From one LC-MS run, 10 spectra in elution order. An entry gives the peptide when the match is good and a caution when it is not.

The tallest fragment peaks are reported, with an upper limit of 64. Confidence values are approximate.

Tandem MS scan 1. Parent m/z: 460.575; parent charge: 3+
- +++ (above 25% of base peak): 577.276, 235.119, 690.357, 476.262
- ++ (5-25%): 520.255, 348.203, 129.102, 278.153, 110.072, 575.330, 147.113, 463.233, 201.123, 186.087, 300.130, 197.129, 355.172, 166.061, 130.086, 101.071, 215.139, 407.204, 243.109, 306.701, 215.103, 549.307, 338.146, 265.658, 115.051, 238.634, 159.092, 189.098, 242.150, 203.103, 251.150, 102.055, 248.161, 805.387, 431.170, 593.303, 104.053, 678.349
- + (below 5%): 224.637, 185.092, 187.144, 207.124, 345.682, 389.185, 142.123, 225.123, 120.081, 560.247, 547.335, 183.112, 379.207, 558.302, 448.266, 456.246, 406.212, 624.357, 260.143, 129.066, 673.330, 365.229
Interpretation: PHIQVDIGGGQMK (secure)
Explained intensity: 76%
Cleavages seen: 11 of 12
Measured neutral mass: 1378.703 Da
Marked peaks: {"101.07": "imm. Q", "104.05": "imm. M", "110.07": "imm. H", "115.05": "internal-GG", "129.10": "y1-H2O", "130.09": "y1-NH3", "147.11": "y1", "186.09": "internal-GQ", "207.12": "a2", "215.10": "internal-VD", "235.12": "b2", "238.63": "b4++", "242.15": "internal-IQ", "243.11": "internal-GGQ", "251.15": "internal-HI", "260.14": "y2-H2O", "278.15": "y2", "300.13": "internal-GGGQ", "345.68": "b6++", "348.20": "b3", "379.21": "internal-HIQ", "389.19": "y3-NH3", "406.21": "y3", "448.27": "a4", "456.25": "internal-IQVD", "463.23": "y4", "476.26": "b4", "520.26": "y5", "547.34": "a5", "558.30": "b5-NH3", "560.25": "y6-NH3", "575.33": "b5", "577.28": "y6", "673.33": "b6-NH3", "690.36": "b6", "805.39": "y8"}

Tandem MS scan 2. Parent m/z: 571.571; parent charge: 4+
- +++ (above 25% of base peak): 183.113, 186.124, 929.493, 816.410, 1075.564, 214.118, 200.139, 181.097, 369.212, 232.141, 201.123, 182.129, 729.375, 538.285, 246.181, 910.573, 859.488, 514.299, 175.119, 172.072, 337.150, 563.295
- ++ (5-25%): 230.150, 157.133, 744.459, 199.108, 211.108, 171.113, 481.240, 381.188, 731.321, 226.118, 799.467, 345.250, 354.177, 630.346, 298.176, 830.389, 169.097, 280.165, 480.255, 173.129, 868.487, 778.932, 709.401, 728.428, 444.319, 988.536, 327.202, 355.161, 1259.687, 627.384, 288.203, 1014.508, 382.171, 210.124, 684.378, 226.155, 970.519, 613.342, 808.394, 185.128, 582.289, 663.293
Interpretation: QVGNVTKPTVAISQ[+0.9840]DGDKVVVK (probable)
Explained intensity: 34%
Cleavages seen: 9 of 21
Protein's organism: Dicentrarchus labrax
Measured neutral mass: 2282.255 Da
Marked peaks: {"173.13": "y3++", "200.14": "a2", "210.12": "b2-H2O", "211.11": "b2-NH3", "246.18": "y2", "280.17": "internal-PTV-H2O", "298.18": "internal-PTV", "327.20": "internal-TKP", "345.25": "y3", "369.21": "internal-PTVA", "381.19": "b4-H2O", "382.17": "b4-NH3", "444.32": "y4", "480.26": "b5-H2O", "481.24": "b5-NH3", "538.29": "y10++", "582.29": "b6-NH3", "630.35": "y12++", "709.40": "b7-H2O", "744.46": "y7", "778.93": "y15++", "859.49": "y8", "970.52": "y9-H2O", "988.54": "y9", "1075.56": "y10", "1259.69": "y12"}

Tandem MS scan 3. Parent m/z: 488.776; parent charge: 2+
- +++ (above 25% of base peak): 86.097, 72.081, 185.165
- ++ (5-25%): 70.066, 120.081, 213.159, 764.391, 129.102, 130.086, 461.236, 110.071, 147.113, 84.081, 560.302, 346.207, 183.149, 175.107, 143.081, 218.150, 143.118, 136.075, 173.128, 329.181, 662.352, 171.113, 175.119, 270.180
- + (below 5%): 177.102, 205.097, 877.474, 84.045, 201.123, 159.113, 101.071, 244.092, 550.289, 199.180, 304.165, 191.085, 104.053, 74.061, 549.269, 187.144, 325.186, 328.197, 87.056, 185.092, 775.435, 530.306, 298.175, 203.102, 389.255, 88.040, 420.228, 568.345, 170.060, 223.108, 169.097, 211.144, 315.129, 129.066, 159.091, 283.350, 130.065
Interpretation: VLGFVN[+0.9840]QAK (secure)
Explained intensity: 76%
Cleavages seen: 8 of 8
Protein's organism: Dicentrarchus labrax
Measured neutral mass: 975.537 Da
Marked peaks: {"72.08": "imm. V", "84.05": "imm. Q-NH3", "84.08": "imm. K-NH3", "86.10": "imm. L/I", "101.07": "imm. Q", "120.08": "imm. F", "129.10": "y1-H2O", "130.09": "y1-NH3", "143.12": "internal-LG-CO", "147.11": "y1", "171.11": "internal-LG", "177.10": "internal-GF-CO", "185.17": "a2", "201.12": "y2-NH3", "205.10": "internal-GF", "213.16": "b2", "218.15": "y2", "244.09": "internal-N[+0.9840]Q", "270.18": "b3", "304.17": "internal-GFV", "315.13": "internal-N[+0.9840]QA", "328.20": "y3-H2O", "329.18": "y3-NH3", "346.21": "y3", "461.24": "y4", "560.30": "y5", "764.39": "y7", "877.47": "y8"}

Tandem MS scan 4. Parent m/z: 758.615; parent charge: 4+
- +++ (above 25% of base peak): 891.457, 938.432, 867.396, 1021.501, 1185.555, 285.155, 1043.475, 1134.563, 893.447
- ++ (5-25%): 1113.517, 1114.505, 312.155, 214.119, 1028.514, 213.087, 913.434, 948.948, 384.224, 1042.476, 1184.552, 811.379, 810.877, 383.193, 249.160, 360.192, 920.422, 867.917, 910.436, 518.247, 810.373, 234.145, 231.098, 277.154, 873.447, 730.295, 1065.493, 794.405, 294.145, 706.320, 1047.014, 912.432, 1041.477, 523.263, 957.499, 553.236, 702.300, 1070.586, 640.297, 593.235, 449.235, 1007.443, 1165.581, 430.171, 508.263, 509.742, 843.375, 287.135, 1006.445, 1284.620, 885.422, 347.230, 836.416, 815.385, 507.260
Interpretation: TANVHTDAGAPVYLYEYHHPPTFSQSK isolated at M+1 (secure)
Explained intensity: 52%
Cleavages seen: 14 of 26
Protein's organism: Dicentrarchus labrax
Measured neutral mass: 3030.431 Da (M+1 peak)
Marked peaks: {"214.12": "internal-NV", "234.15": "y2", "249.16": "internal-YL-CO", "277.15": "internal-YL", "285.16": "internal-ANV", "287.14": "b3", "360.19": "internal-PVY", "430.17": "internal-EYH", "449.24": "y4", "518.25": "b11++", "523.26": "b5", "593.24": "internal-YEYH", "794.41": "y7", "810.37": "b8", "810.88": "y13++", "811.38": "y13++ isotope", "867.40": "b9", "873.45": "y8-H2O", "891.46": "y8", "910.44": "a10", "920.42": "b10-H2O", "938.43": "b10", "948.95": "y15++", "1028.51": "y9", "1047.01": "y17++", "1134.56": "b12", "1165.58": "y10"}

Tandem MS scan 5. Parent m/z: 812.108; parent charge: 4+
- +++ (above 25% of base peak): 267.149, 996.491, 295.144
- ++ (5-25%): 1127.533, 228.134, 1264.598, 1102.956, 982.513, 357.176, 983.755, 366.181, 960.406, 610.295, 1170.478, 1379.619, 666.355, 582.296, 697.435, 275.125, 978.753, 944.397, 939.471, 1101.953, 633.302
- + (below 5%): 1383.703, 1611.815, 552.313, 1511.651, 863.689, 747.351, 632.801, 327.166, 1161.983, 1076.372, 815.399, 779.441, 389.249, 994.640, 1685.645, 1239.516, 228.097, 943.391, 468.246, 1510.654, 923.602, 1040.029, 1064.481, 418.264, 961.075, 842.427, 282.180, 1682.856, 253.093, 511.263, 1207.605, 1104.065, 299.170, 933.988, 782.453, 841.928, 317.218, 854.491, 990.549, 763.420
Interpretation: FFASSVQHHTTDC[+57.0215]SQMDHMGC[+57.0215]LNYTIR isolated at M+2 (probable)
Explained intensity: 64%
Cleavages seen: 15 of 26
Protein's organism: Dicentrarchus labrax
Measured neutral mass: 3244.403 Da (M+2 peak)
Marked peaks: {"228.13": "internal-VQ", "253.09": "internal-DH", "267.15": "a2", "275.13": "internal-HH", "295.14": "b2", "366.18": "b3", "389.25": "y3", "552.31": "y4", "632.80": "y10++", "633.30": "y10++ isotope", "666.36": "y5", "779.44": "y6", "939.47": "y7", "943.39": "y15++", "983.76": "y25+++", "996.49": "y8", "1101.95": "y18++", "1127.53": "y9", "1170.48": "y19++", "1264.60": "y10", "1379.62": "y11", "1510.65": "y12", "1511.65": "y12 isotope"}

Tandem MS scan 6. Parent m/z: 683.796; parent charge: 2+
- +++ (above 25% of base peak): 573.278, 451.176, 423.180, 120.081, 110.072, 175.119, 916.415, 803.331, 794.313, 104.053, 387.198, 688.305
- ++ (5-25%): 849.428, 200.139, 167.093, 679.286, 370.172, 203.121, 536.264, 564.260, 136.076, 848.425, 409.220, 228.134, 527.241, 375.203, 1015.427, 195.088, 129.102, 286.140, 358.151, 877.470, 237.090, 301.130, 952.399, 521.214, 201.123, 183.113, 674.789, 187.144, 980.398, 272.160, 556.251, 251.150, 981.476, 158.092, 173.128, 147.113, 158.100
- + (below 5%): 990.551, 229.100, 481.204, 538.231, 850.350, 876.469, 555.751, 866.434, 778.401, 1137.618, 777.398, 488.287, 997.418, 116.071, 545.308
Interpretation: C[+39.9949]LGHLDDWPDR (favoured)
Measured neutral mass: 1365.577 Da
Marked peaks: {"110.07": "imm. H", "158.09": "y1-NH3", "167.09": "internal-GH-CO", "175.12": "y1", "195.09": "internal-GH", "229.10": "a2", "251.15": "internal-HL", "370.17": "y3-NH3", "387.20": "y3", "423.18": "a4", "451.18": "b4", "481.20": "internal-HLDD", "527.24": "y8++", "536.26": "a5", "555.75": "y9++", "556.25": "y4-NH3", "564.26": "b5", "573.28": "y4", "674.79": "p-H2O++", "679.29": "b6", "688.31": "y5", "794.31": "b7", "803.33": "y6", "916.42": "y7", "952.40": "a8", "980.40": "b8"}

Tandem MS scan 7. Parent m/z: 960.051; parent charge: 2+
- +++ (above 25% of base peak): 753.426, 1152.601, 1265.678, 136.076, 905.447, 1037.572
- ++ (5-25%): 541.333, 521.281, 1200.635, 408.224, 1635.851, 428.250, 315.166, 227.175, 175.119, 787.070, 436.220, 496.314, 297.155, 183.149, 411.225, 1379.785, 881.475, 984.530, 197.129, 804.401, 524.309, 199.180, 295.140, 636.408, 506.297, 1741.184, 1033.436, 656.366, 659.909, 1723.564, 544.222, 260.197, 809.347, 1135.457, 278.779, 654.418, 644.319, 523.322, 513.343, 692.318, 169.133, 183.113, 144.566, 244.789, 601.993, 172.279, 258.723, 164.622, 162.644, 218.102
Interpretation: LLSNLLIN[+0.9840]GVQPPPLSSR (probable)
Explained intensity: 47%
Cleavages seen: 10 of 17
Protein's organism: Dicentrarchus labrax
Measured neutral mass: 1918.087 Da
Marked peaks: {"175.12": "y1", "199.18": "a2", "227.18": "b2", "297.16": "internal-LSN-H2O", "315.17": "internal-LSN", "411.23": "b4-NH3", "428.25": "b4", "523.32": "b5-H2O", "524.31": "b5-NH3", "541.33": "b5", "636.41": "b6-H2O", "654.42": "b6", "656.37": "y6", "753.43": "y7", "881.48": "y8", "1037.57": "y10", "1152.60": "y11", "1265.68": "y12"}

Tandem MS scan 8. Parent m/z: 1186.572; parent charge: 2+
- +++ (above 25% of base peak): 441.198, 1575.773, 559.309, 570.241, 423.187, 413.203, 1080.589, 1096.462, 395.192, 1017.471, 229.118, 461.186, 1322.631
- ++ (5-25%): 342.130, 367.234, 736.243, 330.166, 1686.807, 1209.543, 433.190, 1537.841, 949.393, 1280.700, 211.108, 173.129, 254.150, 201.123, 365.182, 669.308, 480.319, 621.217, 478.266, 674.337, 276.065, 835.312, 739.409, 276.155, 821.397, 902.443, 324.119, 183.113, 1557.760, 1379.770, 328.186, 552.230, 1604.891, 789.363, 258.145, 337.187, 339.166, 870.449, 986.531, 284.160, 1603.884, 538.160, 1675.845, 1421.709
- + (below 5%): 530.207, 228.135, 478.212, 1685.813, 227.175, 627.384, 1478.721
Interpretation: C[+39.9949]FGLC[+57.0215]DVGTVTVPLMHNEVIK (outside chance)
Measured neutral mass: 2371.129 Da
Marked peaks: {"433.19": "a4", "461.19": "b4", "621.22": "b5", "736.24": "b6", "739.41": "y6", "835.31": "b7", "870.45": "y7", "1080.59": "y9", "1280.70": "y11", "1379.77": "y12", "1537.84": "y14"}

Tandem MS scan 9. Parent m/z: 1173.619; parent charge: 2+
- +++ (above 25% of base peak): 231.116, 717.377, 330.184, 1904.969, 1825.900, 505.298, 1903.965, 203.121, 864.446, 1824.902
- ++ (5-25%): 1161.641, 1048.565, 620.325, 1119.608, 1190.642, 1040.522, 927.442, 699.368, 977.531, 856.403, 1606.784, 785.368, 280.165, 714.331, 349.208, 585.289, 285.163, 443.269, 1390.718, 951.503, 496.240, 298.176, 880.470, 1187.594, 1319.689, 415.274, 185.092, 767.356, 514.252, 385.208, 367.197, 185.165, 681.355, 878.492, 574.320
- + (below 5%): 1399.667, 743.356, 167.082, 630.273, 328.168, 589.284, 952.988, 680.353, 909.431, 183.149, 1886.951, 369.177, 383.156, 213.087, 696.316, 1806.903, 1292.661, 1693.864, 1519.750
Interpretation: VMVIPSLSEAEAAALFPN[+0.9840]GVTTK (secure)
Explained intensity: 77%
Cleavages seen: 17 of 22
Measured neutral mass: 2345.223 Da
Marked peaks: {"167.08": "internal-PS-H2O", "185.09": "internal-PS", "203.12": "a2", "213.09": "internal-PN[+0.9840]", "231.12": "b2", "280.17": "internal-IPS-H2O", "298.18": "internal-IPS", "330.18": "b3", "349.21": "y3", "369.18": "internal-PN[+0.9840]GV", "385.21": "internal-PSLS", "415.27": "a4", "443.27": "b4", "505.30": "y5", "514.25": "internal-PSLSE", "585.29": "internal-PSLSEA", "620.33": "y6", "699.37": "y7-H2O", "717.38": "y7", "864.45": "y8", "977.53": "y9", "1048.57": "y10", "1119.61": "y11", "1190.64": "y12", "1319.69": "y13", "1390.72": "y14", "1519.75": "y15", "1606.78": "y16", "1806.90": "y18", "1824.90": "b18-NH3", "1825.90": "b18-NH3 isotope", "1886.95": "y19-NH3", "1903.97": "y19", "1904.97": "y19 isotope"}

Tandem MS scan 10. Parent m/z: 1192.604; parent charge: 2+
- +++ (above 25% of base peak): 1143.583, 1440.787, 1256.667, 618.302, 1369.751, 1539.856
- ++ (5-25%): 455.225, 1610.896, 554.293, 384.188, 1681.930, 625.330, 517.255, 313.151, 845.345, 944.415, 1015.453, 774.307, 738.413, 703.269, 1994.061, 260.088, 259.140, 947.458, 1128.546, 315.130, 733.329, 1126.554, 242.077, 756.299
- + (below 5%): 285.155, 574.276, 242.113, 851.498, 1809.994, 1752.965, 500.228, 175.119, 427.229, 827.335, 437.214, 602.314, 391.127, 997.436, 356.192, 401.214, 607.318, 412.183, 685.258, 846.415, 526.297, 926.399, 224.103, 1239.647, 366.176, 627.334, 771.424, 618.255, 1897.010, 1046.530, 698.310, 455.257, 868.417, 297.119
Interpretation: N[+0.9840]SGMPSGAAAVAILPVTLDTPMNR (secure)
Explained intensity: 82%
Cleavages seen: 19 of 23
Protein's organism: Dicentrarchus labrax
Measured neutral mass: 2383.193 Da
Marked peaks: {"175.12": "y1", "224.10": "internal-PSG-H2O", "242.08": "b3-H2O", "242.11": "internal-PSG", "260.09": "b3", "313.15": "internal-PSGA", "384.19": "internal-PSGAA", "391.13": "b4", "455.23": "internal-PSGAAA", "500.23": "y4-NH3", "517.26": "y4", "618.30": "y5", "627.33": "internal-PVTLDT", "685.26": "b8-H2O", "703.27": "b8", "733.33": "y6", "756.30": "b9-H2O", "774.31": "b9", "827.34": "b10-H2O", "845.35": "b10", "846.42": "y7", "926.40": "b11-H2O", "944.42": "b11", "947.46": "y8", "997.44": "b12-H2O", "1015.45": "b12", "1046.53": "y9", "1126.55": "y10-NH3", "1143.58": "y10", "1239.65": "y11-NH3", "1256.67": "y11", "1369.75": "y12", "1440.79": "y13", "1539.86": "y14", "1610.90": "y15", "1681.93": "y16", "1752.97": "y17", "1809.99": "y18", "1897.01": "y19", "1994.06": "y20"}

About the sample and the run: Sample origin: Dicentrarchus labrax. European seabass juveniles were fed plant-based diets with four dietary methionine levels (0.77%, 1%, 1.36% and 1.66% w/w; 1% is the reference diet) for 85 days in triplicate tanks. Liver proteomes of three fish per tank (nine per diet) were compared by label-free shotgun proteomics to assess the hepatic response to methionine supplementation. Sample conditions: material: liver; time: 85 days of feeding. Cleaved with trypsin. The instrument was Q Exactive.